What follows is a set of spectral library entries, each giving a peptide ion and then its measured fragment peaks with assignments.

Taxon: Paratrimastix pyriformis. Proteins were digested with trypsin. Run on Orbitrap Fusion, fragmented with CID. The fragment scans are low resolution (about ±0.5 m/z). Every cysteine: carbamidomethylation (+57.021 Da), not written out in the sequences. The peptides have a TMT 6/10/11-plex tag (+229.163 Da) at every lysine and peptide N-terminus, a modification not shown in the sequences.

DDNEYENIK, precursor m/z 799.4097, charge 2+
	mz 1443.95 abund 34
	mz 1442.76 abund 12
	mz 1440.81 abund 37
	mz 1439.73 abund 37
	mz 1426.81 abund 3
	mz 1425.75 abund 5
	mz 1423.75 abund 4
	mz 1422.75 abund 8
	mz 1421.83 abund 2
	mz 1368.87 abund 14
	mz 1350.83 abund 3
	mz 1254.56 abund 3 [y8 13C]
	mz 1253.74 abund 20 [y8]
	mz 1240.64 abund 8
	mz 1236.77 abund 3 [y8-H2O 13C]
	mz 1235.75 abund 3 [y8-H2O]
	mz 1223.88 abund 7
	mz 1223.24 abund 4
	mz 1222.63 abund 30 [b8]
	mz 1205.65 abund 2 [b8-NH3]
	mz 1204.63 abund 2 [b8-H2O]
	mz 1194.60 abund 4 [a8]
	mz 1140.02 abund 7
	mz 1139.34 abund 4
	mz 1138.67 abund 64 [y7]
	mz 1121.68 abund 5 [y7-NH3]
	mz 1110.47 abund 7 [b7 13C]
	mz 1109.53 abund 29 [b7]
	mz 1092.52 abund 2 [b7-NH3]
	mz 1024.69 abund 13 [y6]
	mz 1012.43 abund 2
	mz 1006.87 abund 5
	mz 996.15 abund 4
	mz 995.42 abund 31 [b6]
	mz 967.54 abund 6 [a6]
	mz 895.59 abund 40 [y5]
	mz 866.38 abund 18 [b5]
	mz 838.34 abund 7
	mz 791.86 abund 4
	mz 790.72 abund 100 [precursor-H2O 2+]
	mz 782.19 abund 6
	mz 776.44 abund 3
	mz 732.46 abund 18 [y4]
	mz 721.17 abund 2
	mz 720.48 abund 4
	mz 714.35 abund 4
	mz 704.38 abund 3 [b4 13C]
	mz 703.29 abund 33 [b4]
	mz 675.32 abund 9 [a4]
	mz 603.41 abund 41 [y3]
	mz 586.19 abund 4
	mz 574.37 abund 12 [b3]
	mz 557.07 abund 2
	mz 489.49 abund 14 [y2]
	mz 477.18 abund 3
	mz 461.27 abund 4 [b2 13C]
	mz 460.26 abund 62 [b2]
	mz 459.15 abund 3
	mz 388.33 abund 5
	mz 376.32 abund 37 [y1]
	mz 363.22 abund 3
	mz 345.22 abund 19 [b1]
	mz 273.31 abund 4
	mz 230.11 abund 6
How sure: 99%

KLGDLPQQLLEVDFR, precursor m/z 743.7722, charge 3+
	mz 1358.99 abund 3 [y11 13C]
	mz 1357.89 abund 15 [y11]
	mz 1245.06 abund 10
	mz 1147.72 abund 2 [y9]
	mz 1037.89 abund 7
	mz 1036.75 abund 16
	mz 1028.23 abund 2 [b14 2+]
	mz 1019.58 abund 6 [y8]
	mz 1002.53 abund 2
	mz 985.79 abund 18 [b5]
	mz 984.49 abund 2
	mz 955.95 abund 5
	mz 954.59 abund 100 [b13 2+]
	mz 945.89 abund 12 [b13-H2O 2+]
	mz 923.42 abund 4
	mz 899.47 abund 2
	mz 898.45 abund 7
	mz 897.12 abund 10 [b12 2+]
	mz 891.56 abund 10 [y7]
	mz 889.25 abund 3
	mz 883.14 abund 2
	mz 872.62 abund 17 [b4]
	mz 869.13 abund 2
	mz 848.87 abund 7
	mz 847.61 abund 26 [b11 2+]
	mz 835.89 abund 12
	mz 783.99 abund 2
	mz 783.04 abund 17 [b10 2+]
	mz 778.50 abund 11 [y6]
	mz 775.89 abund 4
	mz 775.10 abund 2
	mz 774.19 abund 2
	mz 734.58 abund 3
	mz 732.19 abund 8
	mz 730.45 abund 2
	mz 728.79 abund 3
	mz 726.47 abund 25 [b9 2+]
	mz 717.44 abund 4
	mz 711.79 abund 25
	mz 709.33 abund 3
	mz 704.35 abund 2
	mz 670.63 abund 2
	mz 669.86 abund 24 [b8 2+]
	mz 665.23 abund 5
	mz 655.95 abund 6
	mz 622.84 abund 6 [y10 2+]
	mz 614.49 abund 4
	mz 612.30 abund 2
	mz 605.80 abund 11 [b7 2+]
	mz 591.86 abund 5
	mz 587.43 abund 2 [b1]
	mz 580.46 abund 4
	mz 536.23 abund 5
	mz 532.43 abund 3
	mz 493.30 abund 15 [b5 2+]
	mz 467.27 abund 3
	mz 437.63 abund 3
	mz 436.82 abund 66 [b4 2+]
	mz 436.07 abund 3
	mz 434.20 abund 2
	mz 433.29 abund 6
	mz 388.05 abund 3
	mz 354.19 abund 3
	mz 322.27 abund 47 [y2]
How sure: 99%

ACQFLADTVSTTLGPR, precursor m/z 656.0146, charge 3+
	mz 1099.64 abund 4
	mz 1028.54 abund 4
	mz 1004.82 abund 5
	mz 1003.61 abund 4
	mz 986.54 abund 4
	mz 920.54 abund 5 [b6]
	mz 904.69 abund 5
	mz 849.31 abund 11 [b5]
	mz 847.87 abund 28 [b14 2+]
	mz 830.43 abund 12 [y8]
	mz 825.49 abund 7
	mz 824.47 abund 7
	mz 819.35 abund 14 [b13 2+]
	mz 811.37 abund 7
	mz 810.37 abund 72 [b13-H2O 2+]
	mz 795.72 abund 6
	mz 767.08 abund 14
	mz 762.84 abund 14 [b12 2+]
	mz 753.87 abund 31 [y14 2+ or b12-H2O 2+]
	mz 744.86 abund 15
	mz 738.96 abund 5
	mz 736.28 abund 9 [b4]
	mz 731.47 abund 66 [y7]
	mz 709.24 abund 7
	mz 703.34 abund 14 [b11-H2O 2+]
	mz 702.21 abund 9
	mz 700.63 abund 4
	mz 695.24 abund 6
	mz 662.27 abund 6
	mz 661.34 abund 6
	mz 650.23 abund 4
	mz 645.25 abund 6 [y6 13C]
	mz 644.09 abund 62 [y6]
	mz 643.07 abund 4
	mz 638.98 abund 11
	mz 637.92 abund 7
	mz 635.15 abund 4
	mz 626.49 abund 4
	mz 618.30 abund 19 [b9 2+]
	mz 609.35 abund 100 [b9-H2O 2+]
	mz 596.34 abund 10
	mz 595.35 abund 5
	mz 589.16 abund 5
	mz 571.87 abund 5
	mz 571.21 abund 6 [b3-H2O]
	mz 568.73 abund 37 [b8 2+]
	mz 562.30 abund 23
	mz 559.79 abund 19 [y11 2+ or b8-H2O 2+]
	mz 557.10 abund 5
	mz 550.17 abund 4
	mz 548.24 abund 17
	mz 546.50 abund 6
	mz 543.29 abund 12 [y5]
	mz 518.17 abund 4
	mz 481.67 abund 5
	mz 460.60 abund 11
	mz 442.29 abund 13 [y4]
	mz 434.41 abund 4
	mz 433.29 abund 17 [a2]
	mz 425.31 abund 13 [y4-NH3 or b5 2+]
	mz 376.32 abund 7
	mz 368.68 abund 4
	mz 329.29 abund 40 [y3]
	mz 272.22 abund 12 [y2]
How sure: 99%